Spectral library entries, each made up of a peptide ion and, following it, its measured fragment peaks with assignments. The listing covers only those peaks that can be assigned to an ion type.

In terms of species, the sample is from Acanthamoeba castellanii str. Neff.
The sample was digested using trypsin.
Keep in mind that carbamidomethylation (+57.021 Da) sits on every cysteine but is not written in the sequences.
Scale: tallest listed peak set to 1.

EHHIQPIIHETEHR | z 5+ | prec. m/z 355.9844
101.072 : 0.14 [immonium Q]
102.056 : 0.17 [a_1]
110.072 : 0.92 [immonium H]
112.087 : 0.03 [immonium R-NH3]
175.119 : 0.23 [y_1]
183.149 : 0.20 [PI-CO internal]
211.144 : 0.06 [PI internal]
212.110 : 0.03 [y_3-H2O 2+]
223.155 : 0.05 [HI-CO internal]
239.114 : 0.04 [a_2]
249.098 : 0.08 [b_2-H2O]
251.151 : 0.10 [HI internal]
267.109 : 0.12 [b_2]
275.125 : 0.04 [HH internal]
312.178 : 0.38 [y_2]
386.158 : 0.52 [b_3-H2O]
404.168 : 0.08 [b_3]
441.222 : 0.08 [y_3]
461.288 : 0.03 [PIIH internal]
497.197 : 0.03 [HETE internal]
499.242 : 0.12 [b_4-H2O]
516.271 : 0.29 [HHIQ internal]
542.268 : 0.29 [y_4]
627.300 : 0.51 [b_5-H2O]
645.307 : 0.12 [b_5]
653.299 : 0.29 [y_5-H2O]
671.312 : 0.42 [y_5]
790.359 : 0.13 [y_6-H2O]
808.371 : 1.00 [y_6]
837.435 : 0.03 [b_7-H2O]
903.449 : 0.06 [y_7-H2O]
921.449 : 0.32 [y_7]
1016.526 : 0.03 [y_8-H2O]
1034.540 : 0.18 [y_8]
1113.579 : 0.09 [y_9-H2O]
1131.592 : 0.37 [y_9]
1241.635 : 0.09 [y_10-H2O]
1242.625 : 0.10 [y_10-NH3]
How sure: 99%

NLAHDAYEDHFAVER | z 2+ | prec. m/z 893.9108
110.072 : 0.29 [immonium H]
120.081 : 0.04 [immonium F]
136.076 : 0.05 [immonium Y]
175.119 : 0.16 [y_1]
200.139 : 0.18 [a_2]
209.103 : 0.07 [AH internal]
228.134 : 0.20 [b_2]
253.093 : 0.09 [HD internal]
299.171 : 0.07 [b_3]
324.131 : 0.08 [AHD internal]
408.236 : 0.05 [a_4]
436.233 : 0.10 [b_4]
474.268 : 0.06 [y_4]
534.234 : 0.04 [b_5-NH3]
551.259 : 0.12 [b_5]
621.332 : 0.08 [y_5]
622.291 : 0.09 [b_6]
735.818 : 0.04 [y_12-H2O 2+]
758.393 : 0.42 [y_6]
785.357 : 0.05 [b_7]
873.427 : 0.12 [y_7]
884.912 : 0.06 [p-H2O 2+]
1002.461 : 0.11 [y_8]
1165.531 : 0.18 [y_9]
1236.565 : 0.43 [y_10]
1334.554 : 0.05 [y_11-NH3]
1351.591 : 0.67 [y_11]
1488.648 : 1.00 [y_12]
1559.664 : 0.47 [y_13]
How sure: 99%